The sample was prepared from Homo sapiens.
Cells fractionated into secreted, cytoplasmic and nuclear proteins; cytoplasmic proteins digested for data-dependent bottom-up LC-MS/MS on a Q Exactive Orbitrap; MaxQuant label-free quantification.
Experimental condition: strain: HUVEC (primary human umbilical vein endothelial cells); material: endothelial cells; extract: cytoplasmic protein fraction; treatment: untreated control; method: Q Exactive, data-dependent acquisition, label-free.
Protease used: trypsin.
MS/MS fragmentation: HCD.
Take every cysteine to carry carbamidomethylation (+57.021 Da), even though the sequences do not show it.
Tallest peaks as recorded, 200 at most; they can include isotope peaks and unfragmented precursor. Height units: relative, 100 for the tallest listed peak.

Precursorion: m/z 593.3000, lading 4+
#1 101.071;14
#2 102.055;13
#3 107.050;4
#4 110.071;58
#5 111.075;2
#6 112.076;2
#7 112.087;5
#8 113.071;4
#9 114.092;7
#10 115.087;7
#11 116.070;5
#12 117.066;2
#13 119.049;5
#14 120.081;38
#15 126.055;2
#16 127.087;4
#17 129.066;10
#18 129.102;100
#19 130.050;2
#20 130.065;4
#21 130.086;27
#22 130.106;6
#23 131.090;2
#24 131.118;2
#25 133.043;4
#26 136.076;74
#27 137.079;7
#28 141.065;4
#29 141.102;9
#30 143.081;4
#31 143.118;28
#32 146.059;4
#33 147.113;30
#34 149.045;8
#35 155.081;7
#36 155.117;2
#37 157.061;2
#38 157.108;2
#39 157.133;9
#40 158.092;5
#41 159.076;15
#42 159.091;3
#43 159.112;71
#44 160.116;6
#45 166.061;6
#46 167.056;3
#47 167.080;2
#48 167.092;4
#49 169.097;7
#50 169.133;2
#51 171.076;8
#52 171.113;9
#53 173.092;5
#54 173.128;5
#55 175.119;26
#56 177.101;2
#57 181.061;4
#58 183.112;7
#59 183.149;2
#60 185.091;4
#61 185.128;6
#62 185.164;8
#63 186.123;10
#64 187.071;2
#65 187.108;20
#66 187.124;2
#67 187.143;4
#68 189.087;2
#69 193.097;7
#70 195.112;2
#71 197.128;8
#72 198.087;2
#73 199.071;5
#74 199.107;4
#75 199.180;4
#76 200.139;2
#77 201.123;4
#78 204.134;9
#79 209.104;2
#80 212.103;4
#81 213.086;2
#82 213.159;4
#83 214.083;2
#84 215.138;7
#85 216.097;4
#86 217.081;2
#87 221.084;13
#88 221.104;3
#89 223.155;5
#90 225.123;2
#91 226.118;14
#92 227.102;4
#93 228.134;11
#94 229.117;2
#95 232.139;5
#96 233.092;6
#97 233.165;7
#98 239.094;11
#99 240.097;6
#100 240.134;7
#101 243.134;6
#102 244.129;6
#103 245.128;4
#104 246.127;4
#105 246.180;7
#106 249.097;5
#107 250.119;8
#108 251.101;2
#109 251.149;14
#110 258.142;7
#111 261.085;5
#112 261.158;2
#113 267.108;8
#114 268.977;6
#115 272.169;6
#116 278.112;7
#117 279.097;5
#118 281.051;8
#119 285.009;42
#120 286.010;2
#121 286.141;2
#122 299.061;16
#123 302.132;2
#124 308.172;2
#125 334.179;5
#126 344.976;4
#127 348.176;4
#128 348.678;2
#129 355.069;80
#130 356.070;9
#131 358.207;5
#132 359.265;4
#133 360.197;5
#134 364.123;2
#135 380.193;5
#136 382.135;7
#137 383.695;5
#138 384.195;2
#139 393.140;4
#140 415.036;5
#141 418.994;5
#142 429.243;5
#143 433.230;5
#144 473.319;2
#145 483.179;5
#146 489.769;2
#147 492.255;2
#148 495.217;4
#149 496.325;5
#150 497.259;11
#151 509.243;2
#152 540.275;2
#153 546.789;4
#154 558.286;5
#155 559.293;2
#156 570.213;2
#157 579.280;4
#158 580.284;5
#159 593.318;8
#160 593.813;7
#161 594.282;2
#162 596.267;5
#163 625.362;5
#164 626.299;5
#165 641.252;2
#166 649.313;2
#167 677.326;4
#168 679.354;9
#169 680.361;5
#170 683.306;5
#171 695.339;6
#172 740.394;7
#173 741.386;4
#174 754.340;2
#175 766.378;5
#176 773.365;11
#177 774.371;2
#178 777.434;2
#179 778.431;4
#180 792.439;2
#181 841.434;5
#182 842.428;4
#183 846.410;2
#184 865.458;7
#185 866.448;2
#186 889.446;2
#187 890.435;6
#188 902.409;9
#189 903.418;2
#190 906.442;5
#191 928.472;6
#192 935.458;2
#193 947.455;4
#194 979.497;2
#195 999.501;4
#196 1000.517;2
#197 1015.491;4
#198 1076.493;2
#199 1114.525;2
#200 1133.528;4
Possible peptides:
1) SVDKQHAVINYDASTDEHLVK selected as M+1, probable, 90%
PTMs: none
Chemical formula: C102H161N29O36
Matched intensity: 38%
Residues the ladder does not order: S1-V2, K4-Q5
Peak assignments: y1-H2O at 129.102, Y immonium at 136.076, a2 at 159.112, H immonium at 110.071, y1 at 147.113, y1-NH3 at 130.086, b2 at 187.108, Q immonium at 101.071, E immonium at 102.055, y6 at 740.394, b2-H2O at 169.097, b8 at 865.458, internal DEH at 382.135, y2 at 246.180, Y immonium iso1 at 137.079, b6 at 695.339, y8 at 928.472, a2 iso1 at 160.116, b8++ at 433.230, b7++ at 383.695, b7 at 766.378, y4 at 496.325, internal EHL at 380.193, y7 at 841.434, y5 at 625.362, b5 at 558.286, internal TDEH at 483.179, y16++ at 906.442, b10++ at 546.789, b6-H2O at 677.326, b6++ at 348.176, internal DEHL at 495.217, y3 at 359.265, internal NYD at 393.140, y9 at 999.501, internal DKQH at 509.243, b9++ at 489.769, b7++ iso1 at 384.195, y10 at 1114.525, b5 iso1 at 559.293, b5-H2O at 540.275, b6++ iso1 at 348.678, internal DEH-H2O at 364.123, y1-NH3 iso1 at 131.090, H immonium iso1 at 111.075, internal HAV at 308.172, b3 at 302.132